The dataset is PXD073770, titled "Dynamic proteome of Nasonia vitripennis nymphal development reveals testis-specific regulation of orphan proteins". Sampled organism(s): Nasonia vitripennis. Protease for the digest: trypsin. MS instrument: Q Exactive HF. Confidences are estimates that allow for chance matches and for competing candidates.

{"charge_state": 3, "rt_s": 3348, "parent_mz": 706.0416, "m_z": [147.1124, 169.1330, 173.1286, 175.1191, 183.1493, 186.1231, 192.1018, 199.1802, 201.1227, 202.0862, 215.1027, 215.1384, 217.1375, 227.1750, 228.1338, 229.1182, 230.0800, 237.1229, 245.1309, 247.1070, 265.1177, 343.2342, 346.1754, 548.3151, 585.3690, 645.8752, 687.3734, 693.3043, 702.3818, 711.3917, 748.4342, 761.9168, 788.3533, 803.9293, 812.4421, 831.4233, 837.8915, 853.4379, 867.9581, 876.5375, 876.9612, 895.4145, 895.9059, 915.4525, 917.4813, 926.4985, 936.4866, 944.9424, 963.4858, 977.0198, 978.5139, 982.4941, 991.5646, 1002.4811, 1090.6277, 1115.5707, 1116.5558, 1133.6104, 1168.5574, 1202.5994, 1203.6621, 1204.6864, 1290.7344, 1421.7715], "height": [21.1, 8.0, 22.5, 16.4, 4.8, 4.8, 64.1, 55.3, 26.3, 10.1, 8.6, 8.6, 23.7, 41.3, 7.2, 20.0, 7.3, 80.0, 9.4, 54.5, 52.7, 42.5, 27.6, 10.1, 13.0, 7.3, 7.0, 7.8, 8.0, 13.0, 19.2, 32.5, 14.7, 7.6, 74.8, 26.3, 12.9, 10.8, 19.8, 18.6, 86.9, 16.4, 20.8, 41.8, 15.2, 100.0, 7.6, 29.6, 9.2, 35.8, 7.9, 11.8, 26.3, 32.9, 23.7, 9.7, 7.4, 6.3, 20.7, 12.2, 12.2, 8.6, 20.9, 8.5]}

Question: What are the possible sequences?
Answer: YTVETTMSLVDKYGGKPVK [almost certain]

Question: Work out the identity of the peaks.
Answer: 147.1124 y1, 173.1286 int. TV-CO, 186.1231 int. GK, 201.1227 int. TV, 215.1027 int. VD, 229.1182 int. VE, 237.1229 a2, 247.1070 b2-H2O, 265.1177 b2, 343.2342 y3, 346.1754 b3-H2O, 585.3690 y6, 645.8752 y12^2, 702.3818 y13-H2O^2, 711.3917 y13^2, 748.4342 y7, 761.9168 y14^2, 803.9293 y15-NH3^2, 812.4421 y15^2, 867.9581 y16-H2O^2, 876.5375 y8, 876.9612 y16^2, 917.4813 y17-H2O^2, 926.4985 y17^2, 977.0198 y18^2, 991.5646 y9, 1090.6277 y10, 1290.7344 y12, 1421.7715 y13

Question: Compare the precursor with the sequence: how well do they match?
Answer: Theoretical m/z = 706.0380, thus error = +5.1 ppm.

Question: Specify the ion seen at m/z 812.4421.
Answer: m/z 812.4421 represents y15^2, namely the last 15 residues (TTMSLVDKYGGKPVK), charge 2+.

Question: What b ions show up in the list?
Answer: b2.

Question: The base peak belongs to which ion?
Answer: m/z 926.4985: y17^2, the last 17 residues (VETTMSLVDKYGGKPVK), charge 2+.